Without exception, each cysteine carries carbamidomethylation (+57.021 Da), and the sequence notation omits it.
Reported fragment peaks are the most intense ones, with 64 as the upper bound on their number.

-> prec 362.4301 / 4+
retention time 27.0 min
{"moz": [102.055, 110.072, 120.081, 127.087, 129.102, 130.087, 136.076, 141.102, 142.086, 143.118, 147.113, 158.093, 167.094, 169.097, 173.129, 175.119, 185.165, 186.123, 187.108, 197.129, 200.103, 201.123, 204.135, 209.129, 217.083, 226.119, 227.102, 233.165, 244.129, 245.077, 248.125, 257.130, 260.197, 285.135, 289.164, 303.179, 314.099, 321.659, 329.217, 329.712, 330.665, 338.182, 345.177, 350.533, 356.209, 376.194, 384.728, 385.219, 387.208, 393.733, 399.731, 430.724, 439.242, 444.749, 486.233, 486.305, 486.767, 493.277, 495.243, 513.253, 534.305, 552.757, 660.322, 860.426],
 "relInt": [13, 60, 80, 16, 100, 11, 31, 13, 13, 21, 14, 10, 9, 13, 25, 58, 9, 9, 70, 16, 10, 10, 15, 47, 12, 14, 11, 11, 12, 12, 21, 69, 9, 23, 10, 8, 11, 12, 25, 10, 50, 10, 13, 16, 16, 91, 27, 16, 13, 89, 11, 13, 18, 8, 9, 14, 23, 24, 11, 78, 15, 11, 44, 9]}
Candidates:
1) DVKDESLFHSNR | 99%
Mods: none | Chemical formula: C61H95N19O22 | Calculated monoisotopic mass: 1445.6899 Da | Intensity explained: 52% | Bond coverage: 9 of 11 | Protein: Epithelial cell adhesion molecule (EPCAM, F6R6Z6) | Position in protein: 216-227 | Protein's organism: Equus caballus
Assigned peaks: 175.119 y(1) | 289.164 y(2) | 376.194 y(3) | 513.253 y(4) | 257.130 y(4)(2+) | 660.322 y(5) | 330.665 y(5)(2+) | 387.208 y(6)(2+) | 430.724 y(7)(2+) | 495.243 y(8)(2+) | 552.757 y(9)(2+) | 158.093 y(1)-NH3 | 248.125 y(4)-H2O(2+) | 321.659 y(5)-H2O(2+) | 486.233 y(8)-H2O(2+) | 285.135 b(5)-H2O(2+) | 187.108 a(2) | 173.129 int. SL-CO | 201.123 int. SL | 217.083 int. ES | 244.129 int. KD | 245.077 int. DE | 102.055 immonium E | 110.072 immonium H | 120.081 immonium F

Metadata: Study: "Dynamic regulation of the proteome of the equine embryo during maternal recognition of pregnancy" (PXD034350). The sample was prepared from Equus caballus. The sample: material: embryo (conceptus). Proteolysis was carried out with trypsin. These are HCD spectra acquired on Q Exactive HF.